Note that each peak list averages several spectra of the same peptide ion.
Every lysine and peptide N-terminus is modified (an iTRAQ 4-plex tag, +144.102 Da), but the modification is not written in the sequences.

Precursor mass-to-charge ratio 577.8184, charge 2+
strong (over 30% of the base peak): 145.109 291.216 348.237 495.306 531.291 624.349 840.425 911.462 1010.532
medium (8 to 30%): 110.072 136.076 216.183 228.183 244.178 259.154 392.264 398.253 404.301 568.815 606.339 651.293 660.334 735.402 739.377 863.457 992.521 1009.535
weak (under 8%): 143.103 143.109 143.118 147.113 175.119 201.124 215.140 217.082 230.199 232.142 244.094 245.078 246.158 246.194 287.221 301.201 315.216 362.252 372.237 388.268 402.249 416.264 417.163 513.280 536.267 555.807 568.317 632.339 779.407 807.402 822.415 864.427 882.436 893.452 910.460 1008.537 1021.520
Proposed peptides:
1. VATDEFGK: 0.99
Molecular formula: C46[13C]6H83N11[15N]2O16; Monoisotopic mass: 1153.6223 Da
Annotation: 145.109 (whole tag), 216.183 (a1), 217.082 (int TD), 244.178 (b1), 245.078 (int DE), 287.221 (a2), 291.216 (y1), 315.216 (b2), 348.237 (y2), 388.268 (a3), 398.253 (b3-H2O), 416.264 (b3), 417.163 (int ATDE), 495.306 (y3), 513.280 (b4-H2O), 531.291 (b4), 568.815 (prec-H2O 2+), 606.339 (y4-H2O), 624.349 (y4), 632.339 (a5), 660.334 (b5), 739.377 (y5), 779.407 (a6), 807.402 (b6), 822.415 (y6-H2O), 840.425 (y6), 864.427 (b7), 893.452 (y7-H2O), 911.462 (y7)

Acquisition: Sample origin: Plasmodium falciparum. Ion dissociation was performed by HCD.